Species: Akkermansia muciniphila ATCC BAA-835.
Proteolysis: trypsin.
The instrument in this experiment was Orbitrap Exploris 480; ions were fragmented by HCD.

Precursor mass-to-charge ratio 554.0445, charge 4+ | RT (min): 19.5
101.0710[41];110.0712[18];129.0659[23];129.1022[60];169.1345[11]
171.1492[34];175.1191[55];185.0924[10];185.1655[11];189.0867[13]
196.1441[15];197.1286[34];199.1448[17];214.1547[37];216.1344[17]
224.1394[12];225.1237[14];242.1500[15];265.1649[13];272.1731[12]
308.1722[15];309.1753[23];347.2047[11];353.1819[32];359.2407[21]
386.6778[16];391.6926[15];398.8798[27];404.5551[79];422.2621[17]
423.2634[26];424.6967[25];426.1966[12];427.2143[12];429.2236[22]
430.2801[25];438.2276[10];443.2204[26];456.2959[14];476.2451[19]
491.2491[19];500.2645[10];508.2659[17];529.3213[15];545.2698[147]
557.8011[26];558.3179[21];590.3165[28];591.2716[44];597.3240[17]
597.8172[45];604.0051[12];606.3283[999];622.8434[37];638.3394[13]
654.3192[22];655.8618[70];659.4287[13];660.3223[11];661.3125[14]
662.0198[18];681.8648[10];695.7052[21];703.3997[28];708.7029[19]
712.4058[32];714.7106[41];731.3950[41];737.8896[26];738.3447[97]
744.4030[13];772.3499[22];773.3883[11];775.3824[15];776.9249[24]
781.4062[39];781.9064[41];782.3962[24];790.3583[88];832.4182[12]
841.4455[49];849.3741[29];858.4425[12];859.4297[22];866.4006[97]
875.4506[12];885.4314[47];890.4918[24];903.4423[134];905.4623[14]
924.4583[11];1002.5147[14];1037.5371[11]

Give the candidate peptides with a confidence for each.
1. AGTSSKEELVPVRDGEQAALR (confident)

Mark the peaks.
175.12 y1+; 359.24 y3+; 430.28 y4+; 744.40 y7+; 859.43 y8+; 508.27 y9++; 557.80 y10++; 606.33 y11++; 404.56 y11+++; 655.86 y12++; 712.41 y13++; 776.92 y14++; 841.45 y15++; 604.01 y16+++; 662.02 y18+++; 695.71 y19+++; 714.71 y20+++; 129.07 b2+; 661.31 b7+; 790.36 b8+; 903.44 b9+; 1002.51 b10+; 597.32 y11-H2O++; 597.82 y11-NH3++; 703.40 y13-H2O++; 772.35 b8-H2O+; 386.68 b8-H2O++; 885.43 b9-H2O+; 443.22 b9-H2O++; 101.07 a2+; 875.45 a9+; 169.13 internal-VP-CO; 189.09 internal-TS; 197.13 internal-VP; 216.13 internal-SK; 654.32 internal-PVRDGE
Likely also present: QIQFDETAR, charge 2, m/z 554.28; its peaks: 242.15 b2+; 347.20 y3+; 476.25 y4+; 591.27 y5+; 738.34 y6+; 866.40 y7+